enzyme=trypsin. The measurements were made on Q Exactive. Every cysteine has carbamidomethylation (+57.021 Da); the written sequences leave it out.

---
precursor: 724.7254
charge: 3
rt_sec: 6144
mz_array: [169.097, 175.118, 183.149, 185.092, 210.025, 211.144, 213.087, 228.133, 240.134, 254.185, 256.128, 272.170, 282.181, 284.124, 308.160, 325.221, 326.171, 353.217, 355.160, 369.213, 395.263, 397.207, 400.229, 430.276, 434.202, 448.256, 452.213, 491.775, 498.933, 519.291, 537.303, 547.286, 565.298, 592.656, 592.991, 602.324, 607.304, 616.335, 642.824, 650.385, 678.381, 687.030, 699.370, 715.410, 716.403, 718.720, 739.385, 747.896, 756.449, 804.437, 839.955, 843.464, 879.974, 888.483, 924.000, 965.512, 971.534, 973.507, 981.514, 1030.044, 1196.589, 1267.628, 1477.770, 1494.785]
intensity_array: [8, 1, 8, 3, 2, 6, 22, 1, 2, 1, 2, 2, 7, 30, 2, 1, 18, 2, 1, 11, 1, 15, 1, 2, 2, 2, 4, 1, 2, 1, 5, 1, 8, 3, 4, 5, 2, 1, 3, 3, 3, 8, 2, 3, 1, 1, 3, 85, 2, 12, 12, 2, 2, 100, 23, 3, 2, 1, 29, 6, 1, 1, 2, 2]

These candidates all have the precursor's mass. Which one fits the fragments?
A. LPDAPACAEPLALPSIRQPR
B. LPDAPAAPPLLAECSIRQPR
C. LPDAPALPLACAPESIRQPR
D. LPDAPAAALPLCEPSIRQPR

C, LPDAPALPLACAPESIRQPR. b and y ion matches: 14 for A, 14 for B, 21 for C and 15 for D.

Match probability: 0.99
Peaks accounted for:
* 169.10 = internal AP
* 175.12 = y1
* 183.15 = a2
* 185.09 = internal PD-CO
* 211.14 = b2
* 213.09 = internal PD
* 240.13 = internal APA
* 272.17 = y2
* 282.18 = internal PAL
* 284.12 = internal PDA
* 308.16 = b3-H2O
* 326.17 = b3
* 353.22 = internal APAL
* 355.16 = internal DAPA
* 369.21 = a4
* 395.26 = internal ALPL
* 397.21 = b4
* 400.23 = y3
* 452.21 = internal PDAPA
* 491.78 = y8 2+
* 537.30 = a6
* 547.29 = b6-H2O
* 565.30 = b6
* 607.30 = y10 2+
* 616.34 = y17 3+
* 642.82 = y11 2+
* 650.39 = a7
* 678.38 = b7
* 687.03 = y19 3+
* 699.37 = y12 2+
* 718.72 = parent-H2O 3+
* 739.39 = y13-NH3 2+
* 747.90 = y13 2+
* 756.45 = y6
* 804.44 = y14 2+
* 839.96 = y15 2+
* 879.97 = y16-NH3 2+
* 888.48 = y16 2+
* 924.00 = y17 2+
* 965.51 = y8-NH3
* 981.51 = y18 2+
* 1030.04 = y19 2+
* 1196.59 = y10-NH3
* 1267.63 = y11-NH3
* 1494.79 = y13